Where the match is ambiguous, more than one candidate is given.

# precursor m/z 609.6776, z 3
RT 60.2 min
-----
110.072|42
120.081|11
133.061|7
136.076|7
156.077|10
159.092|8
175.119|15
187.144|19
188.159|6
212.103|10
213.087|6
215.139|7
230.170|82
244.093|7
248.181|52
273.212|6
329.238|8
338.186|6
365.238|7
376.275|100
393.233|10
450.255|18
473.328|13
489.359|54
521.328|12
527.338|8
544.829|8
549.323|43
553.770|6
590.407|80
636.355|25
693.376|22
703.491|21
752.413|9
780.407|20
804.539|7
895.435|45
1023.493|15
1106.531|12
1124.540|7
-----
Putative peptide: [+229.1629]-YGVSGSDQTLTIK[+229.1629], probability 99%
Monoisotopic mass: 1826.0191 Da | Share of listed intensity explained: 74% | Cleavages seen: 12 of 12 | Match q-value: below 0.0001 | From protein: Titin (TTN, A0A5F5PKC5) | Residues: 34020-34032 | Species: Equus caballus | Order taken from the database: none
What each peak is:
mz,ion
376.275,y1
230.170,intact tag
590.407,y3
489.359,y2
895.435,b7
549.323,b3
636.355,b4
693.376,b5
703.491,y4
780.407,b6
187.144,int TL-28
450.255,b2
1023.493,b8
1106.531,b9-18
521.328,a3
393.233,b1
752.413,a6
244.093,int DQ
215.139,int TL
804.539,y5
365.238,a1
136.076,Imm-Y
1124.540,b9

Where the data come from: Species of origin: Equus caballus. Recorded for this sample: strain: Warmblood; material: gluteus medius muscle; mixed groups: myofibrillar myopathy and control horses in one TMT10 set; extract: RIPA buffer protein extract, tryptic peptides. The sample was digested using trypsin. The spectra were recorded on Q Exactive HF.